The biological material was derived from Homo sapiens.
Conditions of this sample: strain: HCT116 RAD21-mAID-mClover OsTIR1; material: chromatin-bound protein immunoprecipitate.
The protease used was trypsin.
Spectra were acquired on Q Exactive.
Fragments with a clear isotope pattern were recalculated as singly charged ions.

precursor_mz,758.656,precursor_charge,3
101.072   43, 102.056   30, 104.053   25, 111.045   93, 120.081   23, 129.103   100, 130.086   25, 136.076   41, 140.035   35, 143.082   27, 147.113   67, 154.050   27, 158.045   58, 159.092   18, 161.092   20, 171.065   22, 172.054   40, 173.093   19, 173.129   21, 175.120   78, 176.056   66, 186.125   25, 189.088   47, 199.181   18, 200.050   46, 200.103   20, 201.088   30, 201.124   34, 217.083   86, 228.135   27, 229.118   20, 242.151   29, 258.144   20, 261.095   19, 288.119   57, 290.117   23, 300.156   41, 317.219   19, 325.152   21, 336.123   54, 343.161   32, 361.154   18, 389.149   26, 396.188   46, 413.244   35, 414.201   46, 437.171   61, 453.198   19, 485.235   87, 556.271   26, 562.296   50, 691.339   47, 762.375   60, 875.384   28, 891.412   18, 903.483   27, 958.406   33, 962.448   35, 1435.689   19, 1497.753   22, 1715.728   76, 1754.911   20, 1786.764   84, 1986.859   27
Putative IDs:
1. SEAAEAGNGAETMAAEAESAQTR and a sodium ion in place of a proton (+21.982 Da), position not fixed by the fragments (good, 90%)
Protein: A-kinase anchor protein 8 (AKAP8, O43823)
Residues: 644-666
Annotated peaks:
101.072   43 (imm(Q)), 102.056   30 (imm(E)), 104.053   25 (imm(M)), 111.045   93 (?), 120.081   23 (?), 129.103   100 (?), 130.086   25 (?), 136.076   41 (?), 140.035   35 (?), 143.082   27 (?), 147.113   67 (?), 154.050   27 (?), 158.045   58 (?), 159.092   18 (?), 161.092   20 (?), 171.065   22 (?), 172.054   40 (?), 173.093   19 (?), 173.129   21 (?), 175.120   78 (y1), 176.056   66 (?), 186.125   25 (?), 189.088   47 (a2), 199.181   18 (?), 200.050   46 (?), 200.103   20 (?), 201.088   30 (?), 201.124   34 (?), 217.083   86 (b2), 228.135   27 (?), 229.118   20 (?), 242.151   29 (?), 258.144   20 (?), 261.095   19 (?), 288.119   57 (b3), 290.117   23 (?), 300.156   41 (?), 317.219   19 (?), 325.152   21 (?), 336.123   54 (?), 343.161   32 (internal-AAEA), 361.154   18 (?), 389.149   26 (?), 396.188   46 (?), 413.244   35 (?), 414.201   46 (?), 437.171   61 (?), 453.198   19 (?), 485.235   87 (?), 556.271   26 (?), 562.296   50 (y5), 691.339   47 (y6), 762.375   60 (y7), 875.384   28 (?), 891.412   18 (y8), 903.483   27 (?), 958.406   33 (y19^2), 962.448   35 (y9), 1435.689   19 (?), 1497.753   22 (?), 1715.728   76 (y17), 1754.911   20 (?), 1786.764   84 (y18), 1986.859   27 (y20)